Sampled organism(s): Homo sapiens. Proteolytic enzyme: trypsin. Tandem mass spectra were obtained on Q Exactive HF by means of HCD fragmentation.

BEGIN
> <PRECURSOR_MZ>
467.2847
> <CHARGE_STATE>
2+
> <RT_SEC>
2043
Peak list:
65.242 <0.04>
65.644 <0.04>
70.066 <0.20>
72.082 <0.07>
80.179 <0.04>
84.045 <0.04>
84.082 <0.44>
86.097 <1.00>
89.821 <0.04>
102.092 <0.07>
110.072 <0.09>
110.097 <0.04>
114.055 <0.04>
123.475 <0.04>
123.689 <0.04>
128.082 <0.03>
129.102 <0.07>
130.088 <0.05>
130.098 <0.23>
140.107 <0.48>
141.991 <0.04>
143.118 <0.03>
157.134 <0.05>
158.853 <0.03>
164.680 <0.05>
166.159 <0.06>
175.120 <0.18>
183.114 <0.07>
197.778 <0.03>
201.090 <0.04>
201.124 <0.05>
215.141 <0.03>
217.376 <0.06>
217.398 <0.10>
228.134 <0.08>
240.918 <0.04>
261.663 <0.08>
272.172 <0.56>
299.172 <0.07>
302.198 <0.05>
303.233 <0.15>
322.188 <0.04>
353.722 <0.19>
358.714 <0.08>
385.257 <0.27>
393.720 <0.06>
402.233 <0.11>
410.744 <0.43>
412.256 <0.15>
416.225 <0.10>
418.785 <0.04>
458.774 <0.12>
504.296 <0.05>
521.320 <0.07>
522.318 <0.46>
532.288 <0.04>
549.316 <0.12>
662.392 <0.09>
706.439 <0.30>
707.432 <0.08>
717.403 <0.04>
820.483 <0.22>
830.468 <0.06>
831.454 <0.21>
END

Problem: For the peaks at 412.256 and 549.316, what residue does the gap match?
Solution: The separation is 137.060, consistent with histidine (H) at residue mass 137.059.

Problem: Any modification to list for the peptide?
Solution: Yes, this peptide has propionylation on K3.

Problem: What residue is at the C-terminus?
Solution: That is arginine (R).

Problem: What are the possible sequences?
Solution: INK(prop)HLPR
ID confidence: fairly high, 90%

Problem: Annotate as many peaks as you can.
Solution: 175.120 -> y_1, 272.172 -> y_2, 385.257 -> y_3, 522.318 -> y_4, 261.663 -> y_4 2+, 706.439 -> y_5, 353.722 -> y_5 2+, 820.483 -> y_6, 410.744 -> y_6 2+, 228.134 -> b_2, 412.256 -> b_3, 549.316 -> b_4, 402.233 -> y_6-NH3 2+, 532.288 -> b_4-NH3, 521.320 -> a_4, 458.774 -> prec-NH3 2+, 299.172 -> internal-NK(prop), 322.188 -> internal-K(prop)H, 70.066 -> Imm-P, 86.097 -> Imm-L/I, 110.072 -> Imm-H

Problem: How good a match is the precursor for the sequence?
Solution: The calculated value is m/z 467.2851, and the resulting error is -0.8 ppm.

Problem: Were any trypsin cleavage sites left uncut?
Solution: No missed cleavages.